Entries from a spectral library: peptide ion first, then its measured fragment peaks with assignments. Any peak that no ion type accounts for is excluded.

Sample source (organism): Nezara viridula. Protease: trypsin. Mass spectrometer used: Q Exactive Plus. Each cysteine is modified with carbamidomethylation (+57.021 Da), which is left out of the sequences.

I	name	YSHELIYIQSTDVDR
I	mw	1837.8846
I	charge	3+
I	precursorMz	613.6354
mass	height	annotation
136.076	56	imm. Y
175.119	26	y1+
242.150	9	internal IQ
249.159	14	internal IY-CO
267.109	4	internal HE
277.154	8	internal IY
290.146	9	y2+
389.213	26	y3+
401.688	16	y7-H2O++
467.226	5	internal SHEL
504.241	22	y4+
517.204	14	b4+
602.293	4	a5+
605.288	31	y5+
630.288	30	b5+
674.310	6	y6-H2O+
692.320	100	y6+
715.377	7	a6+
725.359	6	b6-H2O+
743.371	60	b6+
802.369	19	y7-H2O+
803.355	40	y7-NH3+
820.379	56	y7+
878.442	9	a7+
888.426	4	b7-H2O+
906.435	71	b7+
933.463	9	y8+
1019.522	13	b8+
Chance of being right: 99%

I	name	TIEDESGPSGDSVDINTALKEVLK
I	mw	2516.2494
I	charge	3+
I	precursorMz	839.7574
mass	height	annotation
187.144	100	a2+
215.139	33	b2+
227.065	5	internal ED-H2O
245.077	7	internal ED
260.196	6	y2+
357.141	6	internal PSGD
459.207	6	b4+
488.307	5	y4+
616.400	6	y5+
801.437	8	y15++
893.482	31	y17++
921.992	32	y18++
965.509	31	y19++
1015.619	12	y9+
1030.036	6	y20++
1030.532	11	y20++ iso1
1128.705	10	y10+
1143.064	11	y22-H2O++
1152.065	23	y22++
1152.566	37	y22++ iso1
1243.725	14	y11+
1429.827	8	y13+
Chance of being right: 99%

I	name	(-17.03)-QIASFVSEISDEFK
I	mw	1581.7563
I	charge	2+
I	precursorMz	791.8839
mass	height	annotation
120.081	35	imm. F
147.112	7	y1+
207.113	7	b2-H2O+
294.181	12	y2+
296.161	31	b3+
365.181	51	b4-H2O+
383.192	23	b4+
512.247	56	b5-H2O+
538.251	11	y4+
625.282	29	y5+
738.363	11	y6+
867.415	14	y7+
954.444	100	y8+
1053.502	44	y9+
1200.584	8	y10+
Chance of being right: 99%

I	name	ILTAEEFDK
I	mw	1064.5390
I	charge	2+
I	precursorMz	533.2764
mass	height	annotation
74.060	3	imm. T
84.045	4	imm. E-H2O
84.081	4	imm. K-NH3
86.097	100	imm. L/I
120.081	5	imm. F
129.102	6	y1-H2O+
130.086	3	y1-NH3+
147.112	7	y1+
173.092	4	internal TA
199.180	53	a2+
227.175	17	b2+
262.139	4	y2+
409.206	7	y3+
431.177	3	internal TAEE
467.729	5	y8-H2O++
524.271	4	precursor-H2O++
538.251	5	y4+
667.290	7	y5+
738.327	7	y6+
839.371	43	y7+
934.449	3	y8-H2O+
952.455	9	y8+
Chance of being right: 99%

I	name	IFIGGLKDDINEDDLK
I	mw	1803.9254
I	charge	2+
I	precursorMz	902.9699
mass	height	annotation
129.102	39	y1-H2O+
130.086	18	y1-NH3+
147.113	40	y1+
228.134	9	internal IN
233.165	67	a2+
260.197	74	y2+
261.160	100	b2+
341.218	9	internal IGGL
375.221	19	y3+
460.292	13	a5+
488.286	17	b5+
490.251	13	y4+
573.375	11	a6+
601.367	8	b6+
619.292	10	y5+
687.840	8	y12++
716.352	43	y13++
733.335	20	y6+
772.892	88	y14++
846.424	65	y7+
893.965	21	precursor-H2O++
961.446	21	y8+
1072.605	19	b10+
1076.474	44	y9+
1204.569	40	y10+
1315.689	9	b12+
1317.653	15	y11+
1374.674	14	y12+
1430.709	13	b13+
1431.697	65	y13+
1544.788	26	y14+
1545.754	64	b14+
1658.828	10	b15+
Chance of being right: 99%